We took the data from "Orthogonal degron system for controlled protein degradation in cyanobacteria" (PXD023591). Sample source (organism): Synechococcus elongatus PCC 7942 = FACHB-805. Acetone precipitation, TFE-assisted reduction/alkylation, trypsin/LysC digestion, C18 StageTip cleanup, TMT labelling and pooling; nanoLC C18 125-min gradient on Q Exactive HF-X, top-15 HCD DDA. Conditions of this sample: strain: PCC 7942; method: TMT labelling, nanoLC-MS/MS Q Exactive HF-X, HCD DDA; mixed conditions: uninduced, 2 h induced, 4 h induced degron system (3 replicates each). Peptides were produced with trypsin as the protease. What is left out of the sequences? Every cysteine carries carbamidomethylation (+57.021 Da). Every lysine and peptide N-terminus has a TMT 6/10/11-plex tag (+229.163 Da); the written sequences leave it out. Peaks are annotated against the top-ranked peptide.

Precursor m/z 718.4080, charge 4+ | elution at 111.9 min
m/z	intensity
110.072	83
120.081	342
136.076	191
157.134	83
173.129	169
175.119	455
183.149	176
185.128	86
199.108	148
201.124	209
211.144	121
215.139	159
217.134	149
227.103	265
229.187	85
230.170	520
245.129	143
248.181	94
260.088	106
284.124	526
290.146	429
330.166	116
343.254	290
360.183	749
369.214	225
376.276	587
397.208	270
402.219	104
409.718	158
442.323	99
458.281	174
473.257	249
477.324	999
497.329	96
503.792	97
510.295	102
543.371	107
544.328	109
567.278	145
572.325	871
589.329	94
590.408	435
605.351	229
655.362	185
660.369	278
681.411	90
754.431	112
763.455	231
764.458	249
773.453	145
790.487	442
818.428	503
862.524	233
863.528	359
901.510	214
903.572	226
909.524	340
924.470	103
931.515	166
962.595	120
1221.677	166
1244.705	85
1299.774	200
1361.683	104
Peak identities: 376.28 [y1] | 477.32 [y2] | 590.41 [y3] | 790.49 [y5] | 903.57 [y6] | 1299.77 [y10] | 402.22 [b2] | 473.26 [b3] | 572.33 [b4] | 818.43 [b6] | 931.52 [b7] | 1361.68 [b11] | 655.36 [b5-CH4SO] | 754.43 [b6-CH4SO] | 544.33 [a4] | 284.12 [internal PEG] | 397.21 [internal LPEG] | 510.30 [internal PEGIL] | 230.17 [intact tag]
Candidates:
* GDAVM(ox)VLSLDDPLPEGILAEITK: 0.90
Mods: oxidation on M5; Calculated mass: 2869.5764 Da; Precursor error: +9.2 ppm; Explained intensity: 44%; Protein: D-3-phosphoglycerate dehydrogenase (Synpcc7942_1501, Q31N38); Residues: 512-534; Species: Synechococcus elongatus; Measured neutral mass: 2869.603 Da; Residues the ladder does not order: G1-D2, M5-V6, S8-D11, P12-L13, P14-I17, A19-E20